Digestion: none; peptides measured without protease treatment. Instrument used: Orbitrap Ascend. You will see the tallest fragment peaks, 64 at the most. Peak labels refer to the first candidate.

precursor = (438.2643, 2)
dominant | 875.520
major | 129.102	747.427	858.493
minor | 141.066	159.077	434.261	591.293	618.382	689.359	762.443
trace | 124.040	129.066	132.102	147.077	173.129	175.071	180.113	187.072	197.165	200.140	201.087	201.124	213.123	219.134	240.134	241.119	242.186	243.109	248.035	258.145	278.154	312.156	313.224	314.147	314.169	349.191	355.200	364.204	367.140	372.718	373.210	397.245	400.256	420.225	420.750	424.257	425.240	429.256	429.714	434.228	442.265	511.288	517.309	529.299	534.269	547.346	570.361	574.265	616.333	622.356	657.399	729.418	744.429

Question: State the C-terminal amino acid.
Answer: The residue is leucine or isoleucine (L/I).

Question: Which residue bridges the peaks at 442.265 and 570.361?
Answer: For a gap of 128.096, the match is lysine (K), with residue mass 128.095.

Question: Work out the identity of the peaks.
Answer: 132.102 (y1 +L), 219.134 (y2 +S), 434.261 (y4 +KS), 547.346 (y5 +I), 618.382 (y6 +A), 747.427 (y7 +E), 258.145 (b2 +KE), 442.265 (b4 +AI), 570.361 (b5 +K), 657.399 (b6 +S), 744.429 (b7 +S), 372.718 (b7++), 201.124 (y2-H2O), 729.418 (y7-H2O), 240.134 (b2-H2O), 241.119 (b2-NH3), 312.156 (b3-NH3), 424.257 (b4-H2O), 425.240 (b4-NH3), 213.123 (b4-NH3++), 364.204 (b7-NH3++), 429.256 (parent-H2O++), 875.520 (parent), 313.224 (AIK internal), 314.169 (EAI internal), 400.256 (AIKS internal)

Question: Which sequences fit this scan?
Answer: KEAIKSSL
ID confidence: 0.99
Probably mixed in: GEVGNAAKM (2+, m/z 438.72): 187.072 (b2), 278.154 (y2), 349.191 (y3), 420.225 (y4), 534.269 (y5), 591.293 (y6)